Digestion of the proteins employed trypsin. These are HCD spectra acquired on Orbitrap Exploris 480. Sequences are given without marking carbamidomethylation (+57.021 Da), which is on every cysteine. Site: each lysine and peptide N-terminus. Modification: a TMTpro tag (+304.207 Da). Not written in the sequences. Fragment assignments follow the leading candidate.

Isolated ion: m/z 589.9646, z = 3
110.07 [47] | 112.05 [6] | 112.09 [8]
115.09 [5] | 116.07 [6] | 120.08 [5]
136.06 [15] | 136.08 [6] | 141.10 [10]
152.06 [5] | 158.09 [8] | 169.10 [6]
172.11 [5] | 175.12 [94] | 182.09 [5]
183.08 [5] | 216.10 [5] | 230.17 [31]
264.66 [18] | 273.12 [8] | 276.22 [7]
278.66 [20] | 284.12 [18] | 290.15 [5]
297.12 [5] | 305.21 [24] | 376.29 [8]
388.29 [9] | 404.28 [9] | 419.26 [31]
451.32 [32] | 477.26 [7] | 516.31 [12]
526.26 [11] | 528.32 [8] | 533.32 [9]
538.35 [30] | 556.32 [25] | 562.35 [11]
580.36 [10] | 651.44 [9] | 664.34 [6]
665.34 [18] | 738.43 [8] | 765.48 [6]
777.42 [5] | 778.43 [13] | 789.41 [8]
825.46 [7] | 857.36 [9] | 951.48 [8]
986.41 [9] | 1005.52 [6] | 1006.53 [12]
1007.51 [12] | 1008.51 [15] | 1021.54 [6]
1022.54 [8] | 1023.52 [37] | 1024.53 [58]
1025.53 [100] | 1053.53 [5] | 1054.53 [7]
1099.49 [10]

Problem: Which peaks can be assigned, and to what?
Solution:
y1 +R: 175.12
y4 +SYT: 526.26
y7 +SED: 857.36
y8 +E: 986.41
y9 +L: 1099.49
b1 +N: 419.26
b2 +H: 556.32
b2++: 278.66
y1-NH3: 158.09
a2: 528.32
Imm-H: 110.07
Imm-R-NH3: 112.09
Imm-Y: 136.08
intact tag: 305.21

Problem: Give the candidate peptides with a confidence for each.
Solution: NHLLESEDSYTR, very high

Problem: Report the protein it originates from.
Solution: Thyroid receptor-interacting protein 11 (TRIP11, Q15643), residues 1586 to 1597.

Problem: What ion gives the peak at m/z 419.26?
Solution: The m/z 419.26 peak is b1, meaning the first residue (N), charge 1+.

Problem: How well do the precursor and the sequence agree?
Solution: Taking 589.9659 as the calculated m/z, the error equals -2.3 ppm.

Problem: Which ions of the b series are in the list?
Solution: b1 and b2.